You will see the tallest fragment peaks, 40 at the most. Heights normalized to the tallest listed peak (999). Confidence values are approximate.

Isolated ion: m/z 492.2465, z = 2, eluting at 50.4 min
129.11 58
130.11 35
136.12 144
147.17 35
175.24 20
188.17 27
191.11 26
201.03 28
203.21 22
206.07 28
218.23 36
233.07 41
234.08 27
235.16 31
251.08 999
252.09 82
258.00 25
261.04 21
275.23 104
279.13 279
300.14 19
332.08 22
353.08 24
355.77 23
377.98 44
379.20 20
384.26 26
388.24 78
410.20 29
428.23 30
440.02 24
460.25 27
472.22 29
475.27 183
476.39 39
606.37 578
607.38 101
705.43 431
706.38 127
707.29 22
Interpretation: DYVMSLGAK (0.99)
Mods: none
Chemical formula: C43H70N10O14S
Mass error: -0.9 ppm
Bond coverage: 7 of 8
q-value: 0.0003
From protein: Alcohol dehydrogenase (adhA, Q49134)
Observed mass: 982.478 Da
Ions assigned: 251.08 (a_2) | 606.37 (y_6) | 705.43 (y_7) | 279.13 (b_2) | 475.27 (y_5) | 136.12 (imm(Y)) | 706.38 (y_7 isotope) | 275.23 (y_3) | 607.38 (y_6 isotope) | 388.24 (y_4) | 129.11 (y_1-H2O) | 476.39 (y_5 isotope) | 218.23 (y_2) | 147.17 (y_1) | 261.04 (b_2-H2O)

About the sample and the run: Organism(s): Methylorubrum extorquens PA1. Conditions of this sample: strain: PA1; material: bacterial cells. Cleavage enzyme: trypsin. Mass spectrometer Orbitrap Fusion, fragmentation HCD. Fragment masses are of low resolution, good to about 0.5 m/z.